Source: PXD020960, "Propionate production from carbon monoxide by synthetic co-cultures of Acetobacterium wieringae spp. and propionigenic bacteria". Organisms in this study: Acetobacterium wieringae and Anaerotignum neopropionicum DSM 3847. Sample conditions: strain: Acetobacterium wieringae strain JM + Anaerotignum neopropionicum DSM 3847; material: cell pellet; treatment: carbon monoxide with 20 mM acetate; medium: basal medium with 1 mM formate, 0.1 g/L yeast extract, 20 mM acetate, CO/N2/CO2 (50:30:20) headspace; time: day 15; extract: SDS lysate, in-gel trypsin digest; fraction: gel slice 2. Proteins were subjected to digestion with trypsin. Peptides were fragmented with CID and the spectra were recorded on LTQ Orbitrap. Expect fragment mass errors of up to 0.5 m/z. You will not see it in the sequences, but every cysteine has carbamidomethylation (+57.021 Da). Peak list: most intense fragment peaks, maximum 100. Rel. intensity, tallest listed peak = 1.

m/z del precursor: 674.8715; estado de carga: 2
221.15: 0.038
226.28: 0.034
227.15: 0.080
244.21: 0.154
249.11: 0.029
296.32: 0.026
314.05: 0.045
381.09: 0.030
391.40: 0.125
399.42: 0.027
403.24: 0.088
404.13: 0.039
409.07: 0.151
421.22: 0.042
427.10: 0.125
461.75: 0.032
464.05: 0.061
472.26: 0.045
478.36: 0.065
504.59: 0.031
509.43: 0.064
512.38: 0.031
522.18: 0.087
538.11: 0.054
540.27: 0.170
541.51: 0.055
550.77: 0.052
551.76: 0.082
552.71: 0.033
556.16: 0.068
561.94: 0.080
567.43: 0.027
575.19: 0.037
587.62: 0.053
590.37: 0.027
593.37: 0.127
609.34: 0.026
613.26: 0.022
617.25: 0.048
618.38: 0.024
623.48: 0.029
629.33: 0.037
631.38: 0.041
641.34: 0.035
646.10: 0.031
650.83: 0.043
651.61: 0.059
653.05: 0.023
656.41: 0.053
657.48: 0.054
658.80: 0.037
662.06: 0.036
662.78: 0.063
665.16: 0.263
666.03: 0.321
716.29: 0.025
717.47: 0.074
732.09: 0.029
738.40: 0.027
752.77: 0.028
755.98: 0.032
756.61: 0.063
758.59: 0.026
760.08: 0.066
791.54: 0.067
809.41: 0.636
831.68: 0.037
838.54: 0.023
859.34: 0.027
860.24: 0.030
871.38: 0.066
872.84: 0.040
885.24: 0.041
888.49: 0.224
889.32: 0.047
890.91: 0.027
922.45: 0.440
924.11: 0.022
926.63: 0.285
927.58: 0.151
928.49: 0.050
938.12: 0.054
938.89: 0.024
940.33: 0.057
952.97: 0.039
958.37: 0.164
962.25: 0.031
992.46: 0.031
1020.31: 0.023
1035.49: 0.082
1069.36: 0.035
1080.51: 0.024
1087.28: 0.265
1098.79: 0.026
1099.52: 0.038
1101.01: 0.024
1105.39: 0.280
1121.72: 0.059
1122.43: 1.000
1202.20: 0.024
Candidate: IISLLESDSFPK, probability 99%
Error: -0.1 ppm
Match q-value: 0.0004
Protein match: Type I-C CRISPR-associated protein Cas8c/Csd1 (cas8c, A0A5D0WXA7)
Position in protein: 552-563
Precursor neutral mass: 1347.728 Da
Assignments: 244.21 y2; 314.05 b3; 391.40 y3; 409.07 b4-H2O; 427.10 b4; 478.36 y4; 512.38 a5; 522.18 b5-H2O; 540.27 b5; 561.94 y10++; 593.37 y5; 666.03 precursor-H2O++; 738.40 b7-H2O; 809.41 y7; 871.38 b8; 922.45 y8; 958.37 b9; 1035.49 y9; 1105.39 b10 or y10-NH3; 1122.43 y10